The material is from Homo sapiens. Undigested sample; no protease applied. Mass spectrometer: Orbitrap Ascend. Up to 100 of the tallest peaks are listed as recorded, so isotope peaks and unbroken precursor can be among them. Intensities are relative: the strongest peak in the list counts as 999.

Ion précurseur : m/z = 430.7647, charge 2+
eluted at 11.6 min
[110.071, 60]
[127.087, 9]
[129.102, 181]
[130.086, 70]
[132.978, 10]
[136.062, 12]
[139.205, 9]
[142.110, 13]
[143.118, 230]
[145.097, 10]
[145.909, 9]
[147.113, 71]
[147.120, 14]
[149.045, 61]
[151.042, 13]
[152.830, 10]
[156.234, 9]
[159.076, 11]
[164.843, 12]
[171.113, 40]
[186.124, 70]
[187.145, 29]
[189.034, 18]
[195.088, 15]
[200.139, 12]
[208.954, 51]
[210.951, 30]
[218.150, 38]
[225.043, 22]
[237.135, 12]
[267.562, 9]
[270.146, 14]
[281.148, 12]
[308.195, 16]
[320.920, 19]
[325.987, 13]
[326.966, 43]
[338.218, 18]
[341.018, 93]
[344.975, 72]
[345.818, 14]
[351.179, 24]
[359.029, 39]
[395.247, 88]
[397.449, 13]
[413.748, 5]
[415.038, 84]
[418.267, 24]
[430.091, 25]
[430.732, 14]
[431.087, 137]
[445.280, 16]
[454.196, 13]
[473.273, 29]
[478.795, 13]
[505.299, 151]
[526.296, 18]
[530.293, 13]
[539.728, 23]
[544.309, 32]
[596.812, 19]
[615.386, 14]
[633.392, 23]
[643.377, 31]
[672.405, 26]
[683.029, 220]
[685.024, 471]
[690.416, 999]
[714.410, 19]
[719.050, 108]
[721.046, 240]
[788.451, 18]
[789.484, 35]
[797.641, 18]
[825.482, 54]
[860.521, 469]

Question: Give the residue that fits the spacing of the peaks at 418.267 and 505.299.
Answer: The gap equals 87.032 and corresponds to serine (S), which has a residue mass of 87.032.

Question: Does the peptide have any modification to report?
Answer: The answer is no.

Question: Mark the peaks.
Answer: 147.113 (y1+ +K), 218.150 (y2+ +A), 418.267 (y4+ +SI), 505.299 (y5+ +S), 633.392 (y6+ +K), 690.416 (y7+ +G), 789.484 (y8+ +V), 395.247 (y8++), 171.113 (b2+ +AV), 530.293 (b6+), 643.377 (b7+ +I), 714.410 (b8+ +A), 129.102 (y1-H2O+), 130.086 (y1-NH3+), 615.386 (y6-H2O+), 308.195 (y6-H2O++), 672.405 (y7-H2O+), 338.218 (b4-H2O+), 143.118 (a2+), 200.139 (a3+), 860.521 (p+), 186.124 (int. GK)

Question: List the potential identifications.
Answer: AVGKSSIAK
Match confidence: high, 99%